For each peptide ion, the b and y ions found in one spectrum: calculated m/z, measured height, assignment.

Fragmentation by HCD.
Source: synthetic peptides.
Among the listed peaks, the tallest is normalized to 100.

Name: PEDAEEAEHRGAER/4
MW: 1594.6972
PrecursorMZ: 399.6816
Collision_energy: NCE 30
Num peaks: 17
175.119 20 y1
227.103 16 b2
242.465 10 y6+++
294.664 11 y5++
309.158 8 y8+++
342.130 60 b3
363.194 87 y6++
413.167 42 b4
427.715 49 y7++
432.220 15 y4
463.234 100 y8++
527.755 68 y9++
542.209 22 b5
592.276 23 y10++
627.795 11 y11++
671.252 6 b6
685.308 2 y12++

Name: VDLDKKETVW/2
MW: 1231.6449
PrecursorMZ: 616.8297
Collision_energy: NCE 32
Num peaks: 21
205.097 100 y1
215.103 58 b2
304.166 21 y2
328.187 6 b3
395.727 8 y6++
443.214 12 b4
453.240 5 y7++
465.251 13 b8++
509.782 47 y8++
514.785 13 b9++
567.295 45 y9++
571.309 8 b5
662.351 11 y5
699.404 9 b6
790.446 21 y6
828.446 19 b7
905.473 30 y7
929.494 73 b8
1018.557 15 y8
1028.562 38 b9
1133.584 11 y9

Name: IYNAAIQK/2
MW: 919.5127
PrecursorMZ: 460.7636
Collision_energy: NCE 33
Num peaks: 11
147.113 24 y1
275.171 62 y2
277.155 23 b2
388.255 46 y3
391.198 7 b3
459.293 35 y4
462.235 4 b4
530.330 35 y5
533.272 11 b5
644.373 100 y6
807.436 58 y7

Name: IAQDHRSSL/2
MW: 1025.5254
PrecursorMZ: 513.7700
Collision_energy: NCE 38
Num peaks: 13
110.071 2 imm. H
132.102 3 y1
185.128 16 b2
300.167 7 y5++
357.680 5 y6++
421.709 10 y7++
448.223 5 b8++
457.228 38 y8++
462.267 12 y4
599.326 100 y5
714.353 35 y6
842.411 29 y7
913.449 40 y8

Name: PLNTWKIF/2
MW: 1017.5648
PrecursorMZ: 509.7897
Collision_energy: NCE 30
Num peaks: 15
166.086 83 y1
211.144 100 b2
279.170 58 y2
325.187 49 b3
370.708 11 b6++
407.265 38 y3
426.235 38 b4
427.250 77 b7++
593.345 20 y4
612.314 43 b5
694.392 17 y5
740.409 55 b6
808.435 82 y6
853.493 22 b7
921.519 39 y7

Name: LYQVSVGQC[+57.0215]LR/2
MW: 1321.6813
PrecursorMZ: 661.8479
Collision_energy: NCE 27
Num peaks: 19
175.119 5 y1
277.155 20 b2
288.203 2 y2
405.213 47 b3
410.211 2 y7++
448.234 8 y3
504.282 9 b4
523.774 8 y9++
576.292 8 y4
591.314 4 b5
605.306 4 y10++
633.314 95 y5
690.382 1 b6
732.382 27 y6
747.404 1 b7
819.414 100 y7
918.483 57 y8
1046.541 32 y9
1209.604 2 y10

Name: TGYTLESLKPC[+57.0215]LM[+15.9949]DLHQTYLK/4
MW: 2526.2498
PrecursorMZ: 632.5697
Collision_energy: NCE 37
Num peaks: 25
147.113 94 y1
159.076 100 b2
260.197 52 y2
322.140 66 b3
395.216 28 y6++
423.187 27 b4
423.260 22 y3
451.758 25 y7++
509.272 13 y8++
512.251 6 y12+++
524.308 54 y4
652.366 43 y5
664.669 8 y16+++
702.364 8 y17+++
767.873 90 y12++
789.425 59 y6
831.921 21 y13++
888.463 8 y14++
902.509 24 y7
931.979 15 y15++
996.500 18 y16++
1017.536 29 y8
1164.572 14 y9
1277.656 10 y10
1534.739 33 y12